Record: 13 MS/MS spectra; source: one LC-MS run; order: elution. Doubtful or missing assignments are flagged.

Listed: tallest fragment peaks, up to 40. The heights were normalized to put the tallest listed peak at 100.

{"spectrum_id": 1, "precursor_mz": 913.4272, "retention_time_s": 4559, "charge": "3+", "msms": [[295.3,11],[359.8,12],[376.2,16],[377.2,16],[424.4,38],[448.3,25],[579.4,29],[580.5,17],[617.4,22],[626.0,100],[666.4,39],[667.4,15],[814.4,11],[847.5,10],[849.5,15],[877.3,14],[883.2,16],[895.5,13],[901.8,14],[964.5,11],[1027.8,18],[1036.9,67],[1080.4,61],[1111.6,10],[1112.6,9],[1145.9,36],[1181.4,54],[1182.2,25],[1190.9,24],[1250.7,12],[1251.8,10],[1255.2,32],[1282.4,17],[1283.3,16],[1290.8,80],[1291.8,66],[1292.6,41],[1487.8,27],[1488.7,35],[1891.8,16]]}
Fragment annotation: nothing assigned
Candidate peptides: unidentified

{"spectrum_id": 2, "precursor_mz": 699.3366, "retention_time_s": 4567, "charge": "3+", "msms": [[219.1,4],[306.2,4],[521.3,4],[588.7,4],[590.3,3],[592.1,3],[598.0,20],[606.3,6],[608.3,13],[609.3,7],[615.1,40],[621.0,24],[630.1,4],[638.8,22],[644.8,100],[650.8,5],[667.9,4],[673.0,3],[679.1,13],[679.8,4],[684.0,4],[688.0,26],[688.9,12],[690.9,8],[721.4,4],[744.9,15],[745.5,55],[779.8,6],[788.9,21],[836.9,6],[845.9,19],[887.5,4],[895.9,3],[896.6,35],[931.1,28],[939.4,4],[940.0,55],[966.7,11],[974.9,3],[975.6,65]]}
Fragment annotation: 219.1 (y2), 306.2 (y3), 608.3 (y6), 721.4 (y7), 744.9 (b11++), 788.9 (b12++), 845.9 (b13++), 895.9 (b14++), 939.4 (b15++), 974.9 (b16++), 590.3 (y6-H2O)
Candidate peptides:
#1 (tmt)-QNSAYNMHSILSNTSAE | 0.95
Mods: a TMT 6/10/11-plex tag on the N-terminus | Calculated mass: 2094.9843 Da | Precursor error: +1.7 ppm | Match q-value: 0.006

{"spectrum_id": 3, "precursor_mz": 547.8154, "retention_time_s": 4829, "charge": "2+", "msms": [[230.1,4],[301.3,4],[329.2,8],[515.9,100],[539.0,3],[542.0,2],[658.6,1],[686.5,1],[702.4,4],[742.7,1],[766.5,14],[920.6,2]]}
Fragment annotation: 766.5 (y6), 329.2 (b1), 686.5 (b4), 920.6 (b6), 301.3 (a1), 539.0 (parent-H2O++)
Candidate peptides:
#1 (tmt)-VPLFM(ox)SR | 0.90
Mods: a TMT 6/10/11-plex tag on the N-terminus and oxidation on M5 | Calculated mass: 1093.6157 Da | Precursor error: +0.5 ppm | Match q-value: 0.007

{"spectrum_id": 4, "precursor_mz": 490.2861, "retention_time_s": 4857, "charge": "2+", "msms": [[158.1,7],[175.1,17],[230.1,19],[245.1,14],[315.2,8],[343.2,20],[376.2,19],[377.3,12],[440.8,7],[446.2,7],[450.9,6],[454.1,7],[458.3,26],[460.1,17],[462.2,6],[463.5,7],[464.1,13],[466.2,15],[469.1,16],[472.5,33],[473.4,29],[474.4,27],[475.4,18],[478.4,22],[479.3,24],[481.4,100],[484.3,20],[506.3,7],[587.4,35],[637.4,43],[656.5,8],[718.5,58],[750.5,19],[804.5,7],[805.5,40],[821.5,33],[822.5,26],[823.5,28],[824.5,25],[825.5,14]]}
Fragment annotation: nothing assigned
Candidate peptides: not identified

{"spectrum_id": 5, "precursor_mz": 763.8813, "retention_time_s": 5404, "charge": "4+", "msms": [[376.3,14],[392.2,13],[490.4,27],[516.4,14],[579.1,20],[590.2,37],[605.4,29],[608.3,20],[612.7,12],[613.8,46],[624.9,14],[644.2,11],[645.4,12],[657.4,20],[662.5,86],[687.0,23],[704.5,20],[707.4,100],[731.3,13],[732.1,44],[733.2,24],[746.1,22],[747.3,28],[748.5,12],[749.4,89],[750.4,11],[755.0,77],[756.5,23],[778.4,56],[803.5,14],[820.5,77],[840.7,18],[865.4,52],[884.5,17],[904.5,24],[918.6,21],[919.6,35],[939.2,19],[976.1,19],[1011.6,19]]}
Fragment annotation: nothing assigned
Candidate peptides: unidentified

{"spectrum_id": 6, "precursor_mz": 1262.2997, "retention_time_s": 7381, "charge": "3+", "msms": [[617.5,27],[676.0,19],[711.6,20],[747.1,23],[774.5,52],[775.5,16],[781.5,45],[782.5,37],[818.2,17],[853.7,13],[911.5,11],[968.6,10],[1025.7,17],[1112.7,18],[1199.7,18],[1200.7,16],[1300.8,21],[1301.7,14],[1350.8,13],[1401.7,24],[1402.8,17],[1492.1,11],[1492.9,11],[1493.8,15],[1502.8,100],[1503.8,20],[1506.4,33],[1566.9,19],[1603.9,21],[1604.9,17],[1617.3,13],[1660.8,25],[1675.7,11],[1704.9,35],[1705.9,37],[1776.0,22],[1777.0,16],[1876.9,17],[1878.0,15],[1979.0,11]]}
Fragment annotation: nothing assigned
Candidate peptides: no reliable match

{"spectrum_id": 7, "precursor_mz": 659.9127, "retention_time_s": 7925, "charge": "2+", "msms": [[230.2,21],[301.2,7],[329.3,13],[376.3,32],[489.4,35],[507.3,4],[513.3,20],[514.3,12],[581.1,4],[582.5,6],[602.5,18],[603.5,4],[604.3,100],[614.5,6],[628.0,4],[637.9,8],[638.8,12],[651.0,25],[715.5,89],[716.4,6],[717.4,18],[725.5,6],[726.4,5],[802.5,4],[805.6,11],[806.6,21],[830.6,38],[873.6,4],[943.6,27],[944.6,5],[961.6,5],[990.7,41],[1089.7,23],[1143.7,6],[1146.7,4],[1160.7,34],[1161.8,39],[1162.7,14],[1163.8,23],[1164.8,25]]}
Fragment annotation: 376.3 (y1), 602.5 (y3), 715.5 (y4), 830.6 (y5), 990.7 (y6), 329.3 (b1), 604.3 (b3), 717.4 (b4), 943.6 (b6), 301.2 (a1), 802.5 (a5), 489.4 (b2 or y2), 651.0 (parent-H2O++), 603.5 (y3 iso1), 716.4 (y4 iso1), 944.6 (b6 iso1)
Candidate peptides:
#1 (tmt)-VC(cam)DLLLK(tmt) | 0.80

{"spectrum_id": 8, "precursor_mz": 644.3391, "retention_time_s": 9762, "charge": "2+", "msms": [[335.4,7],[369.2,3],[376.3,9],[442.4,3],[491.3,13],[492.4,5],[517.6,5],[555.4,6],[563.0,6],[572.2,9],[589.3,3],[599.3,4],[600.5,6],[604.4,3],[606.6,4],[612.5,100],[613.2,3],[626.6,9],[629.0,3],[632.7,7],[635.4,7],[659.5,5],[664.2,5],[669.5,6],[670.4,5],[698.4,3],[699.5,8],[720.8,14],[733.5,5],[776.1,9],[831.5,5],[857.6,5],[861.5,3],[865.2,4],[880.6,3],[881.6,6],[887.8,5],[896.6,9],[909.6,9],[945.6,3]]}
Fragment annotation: nothing assigned
Candidate peptides: no reliable match

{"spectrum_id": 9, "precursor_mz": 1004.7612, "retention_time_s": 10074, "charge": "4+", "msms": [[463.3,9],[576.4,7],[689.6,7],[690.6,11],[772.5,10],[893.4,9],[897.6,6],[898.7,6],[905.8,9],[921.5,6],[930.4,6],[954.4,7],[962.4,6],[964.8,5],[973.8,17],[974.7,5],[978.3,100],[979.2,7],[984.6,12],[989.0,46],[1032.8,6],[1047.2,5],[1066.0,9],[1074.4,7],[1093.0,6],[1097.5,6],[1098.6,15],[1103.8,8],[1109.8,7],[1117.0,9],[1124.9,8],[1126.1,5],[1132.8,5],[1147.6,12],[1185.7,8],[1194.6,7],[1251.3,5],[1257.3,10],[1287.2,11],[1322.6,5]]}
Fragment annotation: nothing assigned
Candidate peptides: no confident match

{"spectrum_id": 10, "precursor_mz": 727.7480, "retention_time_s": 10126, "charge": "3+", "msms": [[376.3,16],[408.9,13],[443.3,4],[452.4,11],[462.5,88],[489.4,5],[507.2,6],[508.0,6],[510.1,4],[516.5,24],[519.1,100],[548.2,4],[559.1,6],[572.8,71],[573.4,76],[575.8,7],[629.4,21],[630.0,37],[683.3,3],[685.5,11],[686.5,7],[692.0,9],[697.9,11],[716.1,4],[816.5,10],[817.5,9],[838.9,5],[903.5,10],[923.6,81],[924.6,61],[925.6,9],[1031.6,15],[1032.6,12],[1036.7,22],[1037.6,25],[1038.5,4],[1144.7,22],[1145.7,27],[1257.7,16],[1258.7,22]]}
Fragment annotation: nothing assigned
Candidate peptides: none found

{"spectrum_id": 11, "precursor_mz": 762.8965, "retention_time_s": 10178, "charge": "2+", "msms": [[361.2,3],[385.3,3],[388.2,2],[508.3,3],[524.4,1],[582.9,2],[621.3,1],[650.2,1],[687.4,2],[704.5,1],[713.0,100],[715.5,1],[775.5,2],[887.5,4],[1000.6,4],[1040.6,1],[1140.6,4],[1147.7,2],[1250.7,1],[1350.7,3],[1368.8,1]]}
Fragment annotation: nothing assigned
Candidate peptides: no confident match

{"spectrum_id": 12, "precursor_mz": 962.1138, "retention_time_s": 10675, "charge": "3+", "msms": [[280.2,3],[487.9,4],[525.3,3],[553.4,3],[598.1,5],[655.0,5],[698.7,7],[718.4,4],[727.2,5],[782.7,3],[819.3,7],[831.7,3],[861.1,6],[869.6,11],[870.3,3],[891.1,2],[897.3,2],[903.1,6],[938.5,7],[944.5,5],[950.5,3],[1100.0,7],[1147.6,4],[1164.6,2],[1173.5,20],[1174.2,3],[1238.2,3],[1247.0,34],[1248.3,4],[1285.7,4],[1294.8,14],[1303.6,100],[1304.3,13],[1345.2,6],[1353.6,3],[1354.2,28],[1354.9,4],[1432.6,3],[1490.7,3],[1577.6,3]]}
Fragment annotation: nothing assigned
Candidate peptides: not identified

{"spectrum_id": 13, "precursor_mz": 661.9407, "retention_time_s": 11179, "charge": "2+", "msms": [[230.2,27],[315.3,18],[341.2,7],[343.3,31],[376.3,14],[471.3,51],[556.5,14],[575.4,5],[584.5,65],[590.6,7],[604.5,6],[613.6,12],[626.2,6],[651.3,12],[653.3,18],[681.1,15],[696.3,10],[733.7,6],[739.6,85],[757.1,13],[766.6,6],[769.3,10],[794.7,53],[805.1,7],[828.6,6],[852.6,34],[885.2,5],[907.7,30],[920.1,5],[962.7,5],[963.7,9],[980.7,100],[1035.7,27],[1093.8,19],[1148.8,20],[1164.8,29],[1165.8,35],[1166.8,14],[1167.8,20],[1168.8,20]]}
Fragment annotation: 739.6 (y6), 852.6 (y7), 980.7 (y8), 343.3 (b1), 471.3 (b2), 584.5 (b3), 794.7 (b5), 907.7 (b6), 1035.7 (b7), 1148.8 (b8), 962.7 (y8-H2O), 963.7 (y8-NH3), 315.3 (a1), 556.5 (a3), 766.6 (a5), 653.3 (parent-H2O++)
Candidate peptides:
#1 (tmt)-IQLPIIQLR | 0.99
Mods: a TMT 6/10/11-plex tag on the N-terminus | Calculated mass: 1321.8648 Da | Precursor error: +1.5 ppm | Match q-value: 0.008

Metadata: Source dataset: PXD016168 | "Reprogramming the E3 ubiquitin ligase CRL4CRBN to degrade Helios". The origin of the sample is Homo sapiens. Conditions of this sample: run type: fraction series; strain: Jurkat; material: cells; health: T-cell acute lymphoblastic leukemia cell line; time: 4 hours; tmt channels: vehicle (DMSO) x3, ALV1 1 µM, ALV2 1 µM; fraction: 8. Proteolysis: trypsin. Peptides were fragmented with CID and the spectra were recorded on Orbitrap Fusion Lumos. Fragment masses are of low resolution, good to about 0.5 m/z.